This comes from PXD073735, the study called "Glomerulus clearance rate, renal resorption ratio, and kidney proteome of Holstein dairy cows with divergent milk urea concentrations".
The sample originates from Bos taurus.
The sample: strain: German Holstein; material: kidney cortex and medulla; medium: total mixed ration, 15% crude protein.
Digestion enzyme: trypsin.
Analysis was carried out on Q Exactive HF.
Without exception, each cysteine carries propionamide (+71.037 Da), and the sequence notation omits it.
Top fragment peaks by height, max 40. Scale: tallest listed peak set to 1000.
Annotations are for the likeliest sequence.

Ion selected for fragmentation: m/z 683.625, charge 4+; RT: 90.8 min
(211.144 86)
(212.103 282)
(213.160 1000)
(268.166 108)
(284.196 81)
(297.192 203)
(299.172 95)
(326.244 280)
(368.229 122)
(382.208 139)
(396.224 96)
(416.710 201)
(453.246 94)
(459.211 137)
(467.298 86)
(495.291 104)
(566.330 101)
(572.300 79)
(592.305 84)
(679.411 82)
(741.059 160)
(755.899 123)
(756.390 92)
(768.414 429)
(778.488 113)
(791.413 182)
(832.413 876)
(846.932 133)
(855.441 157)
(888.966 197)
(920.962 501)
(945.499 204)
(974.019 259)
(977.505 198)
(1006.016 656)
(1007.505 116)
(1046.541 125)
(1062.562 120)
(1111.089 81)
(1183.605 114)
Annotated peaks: y3 = 459.211; y4 = 572.300; y6 = 832.413; y6^2+ = 416.710; y7 = 945.499; y8 = 1046.541; y9 = 1183.605; y9^2+ = 592.305; y12^2+ = 755.899; y13^2+ = 791.413; y14^2+ = 855.441; y15^2+ = 920.962; y16^2+ = 977.505; y17^2+ = 1006.016; y18^2+ = 1062.562; y19^2+ = 1111.089; y19^3+ = 741.059; b2 = 213.160; b3 = 326.244; b9 = 778.488; y6-CH4SO = 768.414; y14-NH3^2+ = 846.932; y15-CH4SO^2+ = 888.966; y17-CH4SO^2+ = 974.019; PL internal = 211.144; GGP internal = 212.103; GPL internal = 268.166; VLA internal = 284.196; QAV internal = 299.172
Best match: LVLAGGPLGIMQAVLDHTIPYLHM(+15.99)R (prob. 99%)
Mods: oxidation on M24; Formula: C124H203N33O32S2; Calculated mass: 2730.4713 Da; Share of listed intensity explained: 85%; From protein: Isovaleryl-CoA dehydrogenase, mitochondrial (IVD, Q3SZI8); Residues: 288-312; Protein's organism: Bos taurus; Observed mass: 2730.471 Da